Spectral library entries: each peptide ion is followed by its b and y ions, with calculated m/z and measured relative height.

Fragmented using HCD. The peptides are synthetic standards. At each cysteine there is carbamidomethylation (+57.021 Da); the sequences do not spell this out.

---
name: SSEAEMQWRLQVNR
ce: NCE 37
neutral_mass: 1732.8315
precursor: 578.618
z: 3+
mz: [175.071,175.119,289.162,304.114,375.151,388.230,393.241,486.280,516.289,550.310,615.830,629.373,680.351,715.870,780.391,823.907,971.553]
intensity: [21,24,6,6,2,8,8,22,10,24,66,19,55,100,56,10,1]
ann: ["b2+","y1+","y2+","b3+","b4+","y3+","y6++","y7++","y4+","y8++","y9++","y5+","y10++","y11++","y12++","y13++","y7+"]

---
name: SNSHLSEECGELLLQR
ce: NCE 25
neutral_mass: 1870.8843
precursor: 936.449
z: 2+
mz: [175.119,303.178,416.262,426.173,529.346,539.257,626.289,642.430,755.332,792.396,828.494,835.912,884.374,892.933,988.524,1044.405,1117.567,1230.469,1246.610,1333.642,1343.553,1446.726,1456.637,1569.721,1697.780]
intensity: [11,14,19,31,11,61,13,10,15,41,11,33,14,3,20,4,23,5,24,100,8,41,12,12,3]
ann: ["y1+","y2+","y3+","b4+","y4+","b5+","b6+","y5+","b7+","y13++","y7+","y14++","b8+","y15++","y8+","b9+","y9+","b11+","y10+","y11+","b12+","y12+","b13+","b14+","b15+"]

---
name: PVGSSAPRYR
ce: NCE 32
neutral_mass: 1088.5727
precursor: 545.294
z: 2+
mz: [175.119,197.128,254.150,331.690,338.182,341.182,375.206,418.722,428.214,447.233,496.767,499.251,591.336,662.373,749.405,752.405,836.437,893.459,915.468,992.527]
intensity: [41,63,20,3,9,15,5,5,3,46,55,3,27,13,18,12,18,100,18,29]
ann: ["y1+","b2+","b3+","y5++","y2+","b4+","y6++","y7++","b5+","y8++","y9++","b6+","y4+","y5+","y6+","b8+","y7+","y8+","b9+","y9+"]